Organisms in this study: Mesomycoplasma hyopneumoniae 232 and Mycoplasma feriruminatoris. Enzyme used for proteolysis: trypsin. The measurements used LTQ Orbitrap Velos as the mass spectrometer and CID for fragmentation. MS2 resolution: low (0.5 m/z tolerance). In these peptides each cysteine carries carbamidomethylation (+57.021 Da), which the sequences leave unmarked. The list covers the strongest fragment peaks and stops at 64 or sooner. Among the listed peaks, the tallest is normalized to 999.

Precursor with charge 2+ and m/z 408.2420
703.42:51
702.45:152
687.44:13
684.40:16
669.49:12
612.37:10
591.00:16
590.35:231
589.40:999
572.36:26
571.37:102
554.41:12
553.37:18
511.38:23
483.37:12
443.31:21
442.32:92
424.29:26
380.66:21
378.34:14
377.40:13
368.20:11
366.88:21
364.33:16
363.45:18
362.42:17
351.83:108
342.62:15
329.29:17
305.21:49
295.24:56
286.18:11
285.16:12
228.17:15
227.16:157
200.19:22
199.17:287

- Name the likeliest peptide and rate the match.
  ILFHTGK (almost certain)

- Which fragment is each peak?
  a2	199.17
b2	227.16
y5++	295.24
y3	305.21
y6++	351.83
y4-H2O	424.29
y4	442.32
y4 iso1	443.31
b4	511.38
y5-H2O	571.37
y5	589.40
y5 iso1	590.35
y6	702.45
y6 iso1	703.42

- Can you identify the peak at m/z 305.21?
  The signal at m/z 305.21 corresponds to y3, namely the last 3 residues (TGK), charge 1+.

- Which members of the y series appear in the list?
  y3, y4, y5 and y6.

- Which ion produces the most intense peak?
  The signal at m/z 589.40 corresponds to y5, namely the last 5 residues (FHTGK), charge 1+.